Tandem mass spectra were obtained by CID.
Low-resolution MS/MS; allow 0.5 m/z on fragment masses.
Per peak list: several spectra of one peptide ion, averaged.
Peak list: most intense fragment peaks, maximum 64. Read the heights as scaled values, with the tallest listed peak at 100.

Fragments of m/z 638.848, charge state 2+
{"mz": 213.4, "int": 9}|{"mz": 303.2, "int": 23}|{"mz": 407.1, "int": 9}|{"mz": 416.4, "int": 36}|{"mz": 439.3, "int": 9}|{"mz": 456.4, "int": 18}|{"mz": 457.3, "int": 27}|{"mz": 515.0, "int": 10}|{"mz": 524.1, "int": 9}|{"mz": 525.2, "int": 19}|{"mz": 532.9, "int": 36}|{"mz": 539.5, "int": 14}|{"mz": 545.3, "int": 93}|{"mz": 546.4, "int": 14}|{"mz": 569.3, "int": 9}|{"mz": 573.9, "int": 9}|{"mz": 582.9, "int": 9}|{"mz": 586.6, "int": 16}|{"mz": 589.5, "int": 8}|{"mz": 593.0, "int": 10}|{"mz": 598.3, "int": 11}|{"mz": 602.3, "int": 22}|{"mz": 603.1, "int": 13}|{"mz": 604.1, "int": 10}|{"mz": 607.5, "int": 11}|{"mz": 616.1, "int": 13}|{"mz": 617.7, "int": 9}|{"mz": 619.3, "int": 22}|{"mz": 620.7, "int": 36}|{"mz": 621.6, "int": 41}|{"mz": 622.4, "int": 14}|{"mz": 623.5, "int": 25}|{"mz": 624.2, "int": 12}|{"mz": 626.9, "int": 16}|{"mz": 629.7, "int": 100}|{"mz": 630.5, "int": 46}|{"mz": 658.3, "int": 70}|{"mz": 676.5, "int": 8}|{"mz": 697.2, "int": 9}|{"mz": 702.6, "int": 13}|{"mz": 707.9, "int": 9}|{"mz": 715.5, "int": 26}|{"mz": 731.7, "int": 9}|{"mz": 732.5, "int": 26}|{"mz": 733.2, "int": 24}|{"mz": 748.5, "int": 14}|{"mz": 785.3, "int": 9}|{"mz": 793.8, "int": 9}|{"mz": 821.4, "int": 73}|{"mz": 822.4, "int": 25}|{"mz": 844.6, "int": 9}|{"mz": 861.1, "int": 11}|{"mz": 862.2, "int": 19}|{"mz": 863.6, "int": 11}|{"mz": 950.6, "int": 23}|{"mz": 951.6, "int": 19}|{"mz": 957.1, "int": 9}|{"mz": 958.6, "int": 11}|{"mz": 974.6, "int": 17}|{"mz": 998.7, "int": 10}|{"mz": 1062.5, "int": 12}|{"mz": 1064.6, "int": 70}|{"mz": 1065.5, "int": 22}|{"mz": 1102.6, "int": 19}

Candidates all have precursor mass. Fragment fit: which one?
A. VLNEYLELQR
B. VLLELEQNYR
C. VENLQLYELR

A, VLNEYLELQR. Series b and y, matched ions: 16 for A, 8 for B and 6 for C.

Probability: 99%
Explained peaks: y2 (303.2); y3 (416.4); b4-NH3 (439.3); b4 (456.4); y8++ (532.9); y4 (545.3); y4 isotope (546.4); y9++ (589.5); b5-NH3 (602.3); b5 (619.3); prec-H2O++ (629.7); y5 (658.3); b6 (732.5); y6 (821.4); y6 isotope (822.4); y7 (950.6); b8 (974.6); y8 (1064.6); y8 isotope (1065.5); b9 (1102.6)